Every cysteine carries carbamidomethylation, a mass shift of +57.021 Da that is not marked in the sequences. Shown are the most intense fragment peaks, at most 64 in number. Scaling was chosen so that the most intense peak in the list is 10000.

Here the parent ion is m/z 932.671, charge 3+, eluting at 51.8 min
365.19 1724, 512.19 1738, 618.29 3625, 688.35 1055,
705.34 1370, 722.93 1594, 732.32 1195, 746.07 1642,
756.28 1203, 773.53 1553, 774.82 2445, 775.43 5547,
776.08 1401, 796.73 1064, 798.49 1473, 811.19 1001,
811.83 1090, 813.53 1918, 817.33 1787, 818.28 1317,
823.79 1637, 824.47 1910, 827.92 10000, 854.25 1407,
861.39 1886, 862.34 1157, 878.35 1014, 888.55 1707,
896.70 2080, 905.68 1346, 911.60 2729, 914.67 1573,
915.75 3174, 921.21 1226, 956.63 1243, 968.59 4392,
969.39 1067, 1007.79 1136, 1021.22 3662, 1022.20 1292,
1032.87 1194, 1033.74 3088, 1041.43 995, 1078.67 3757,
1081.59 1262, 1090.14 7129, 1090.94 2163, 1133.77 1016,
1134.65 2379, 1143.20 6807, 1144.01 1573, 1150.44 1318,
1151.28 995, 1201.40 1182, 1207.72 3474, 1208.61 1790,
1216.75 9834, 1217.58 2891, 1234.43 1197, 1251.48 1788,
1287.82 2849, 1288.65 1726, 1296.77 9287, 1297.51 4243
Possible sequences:
  TCQDINECETTNECREDEM[+15.9949]CW: almost certain, 99%
Mods: oxidation on M19
Share of listed intensity explained: 51%
Bonds covered: 15 of 20
Order taken from the database: T1-I5, N12-E13
Fragment assignments: 1216.75 b19++; 1296.77 b20++; 1090.14 y16++; 1143.20 b18++; 968.59 y14++; 1078.67 b17++; 1021.22 b16++ or b8; 618.29 b5; 1207.72 b19-H2O++; 861.39 b7; 1251.48 b10; 512.19 y3; 365.19 y2; 888.55 y13++; 823.79 y12++; 722.93 y10++; 773.53 y11++; 798.49 b13++; 1150.44 b9; 956.63 b15++; 756.28 y5; 732.32 b6; 1032.87 y15++; 1201.40 y8; 862.34 b7 isotope; 878.35 b14++; 1041.43 y7; 1151.28 b9 isotope

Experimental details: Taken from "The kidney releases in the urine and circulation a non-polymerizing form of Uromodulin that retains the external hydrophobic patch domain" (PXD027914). The sample material stems from Homo sapiens. Experimental condition: method: Orbitrap Fusion Lumos, chymotrypsin digest, CID. The enzyme used for digestion was chymotrypsin. Fragmentation method: CID. Fragment masses are of low resolution, good to about 0.5 m/z.